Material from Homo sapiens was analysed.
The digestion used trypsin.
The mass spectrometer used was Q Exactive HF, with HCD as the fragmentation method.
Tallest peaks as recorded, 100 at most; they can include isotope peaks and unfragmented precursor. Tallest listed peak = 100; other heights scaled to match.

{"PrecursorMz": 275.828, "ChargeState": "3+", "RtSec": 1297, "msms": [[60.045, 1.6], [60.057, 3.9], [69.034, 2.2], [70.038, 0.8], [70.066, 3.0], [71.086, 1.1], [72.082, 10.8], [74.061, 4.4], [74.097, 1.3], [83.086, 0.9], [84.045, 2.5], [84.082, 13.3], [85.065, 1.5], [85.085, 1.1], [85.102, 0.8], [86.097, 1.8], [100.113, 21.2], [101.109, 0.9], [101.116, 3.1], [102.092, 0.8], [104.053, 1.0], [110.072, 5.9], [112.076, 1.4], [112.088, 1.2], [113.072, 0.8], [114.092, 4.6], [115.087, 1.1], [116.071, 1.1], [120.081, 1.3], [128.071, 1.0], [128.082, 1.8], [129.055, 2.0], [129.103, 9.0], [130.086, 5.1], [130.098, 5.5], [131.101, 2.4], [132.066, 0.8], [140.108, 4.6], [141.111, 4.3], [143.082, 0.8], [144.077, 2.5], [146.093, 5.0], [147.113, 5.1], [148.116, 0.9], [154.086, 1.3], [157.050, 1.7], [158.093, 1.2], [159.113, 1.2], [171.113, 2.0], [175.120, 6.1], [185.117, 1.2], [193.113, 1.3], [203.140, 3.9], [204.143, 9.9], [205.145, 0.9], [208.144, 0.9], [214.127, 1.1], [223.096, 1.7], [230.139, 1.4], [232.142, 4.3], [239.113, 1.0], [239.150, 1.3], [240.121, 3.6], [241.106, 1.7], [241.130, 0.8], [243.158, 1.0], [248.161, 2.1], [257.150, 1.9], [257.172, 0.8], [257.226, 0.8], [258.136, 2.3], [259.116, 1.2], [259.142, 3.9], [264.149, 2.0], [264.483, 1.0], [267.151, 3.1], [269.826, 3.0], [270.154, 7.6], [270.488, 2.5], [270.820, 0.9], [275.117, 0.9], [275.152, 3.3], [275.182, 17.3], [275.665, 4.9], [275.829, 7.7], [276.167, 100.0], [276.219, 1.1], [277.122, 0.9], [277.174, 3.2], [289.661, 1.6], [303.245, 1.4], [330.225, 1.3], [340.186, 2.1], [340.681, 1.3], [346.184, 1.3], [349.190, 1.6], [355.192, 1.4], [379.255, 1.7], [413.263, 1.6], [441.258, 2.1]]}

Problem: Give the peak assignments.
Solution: imm(K-NH3) (84.08), imm(V) (72.08), y1-H2O (129.10), precursor³⁺ (275.83), precursor-NH3³⁺ (270.15), imm(H) (110.07), y1-NH3 (130.09), y1 (147.11), y1²⁺ (74.06), precursor-H2O³⁺ (269.83), imm(Q-NH3) (84.05), precursor-NH3³⁺ M+1 (270.49), y2 (248.16), b4 (441.26), b6²⁺ (340.19), a4 (413.26), b5²⁺ (289.66), y6-NH3²⁺ (355.19), b2-NH3 (239.15), b2-NH3²⁺ (120.08), y3²⁺ (193.11), imm(R-NH3) (112.09), y2-NH3²⁺ (116.07), imm(K-NH3) M+1 (85.09), y1 M+1 (148.12), imm(K) (101.11), precursor-NH3³⁺ M+2 (270.82)

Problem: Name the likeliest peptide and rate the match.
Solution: VRGQHTK - probable

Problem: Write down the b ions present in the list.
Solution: b4, b5 and b6.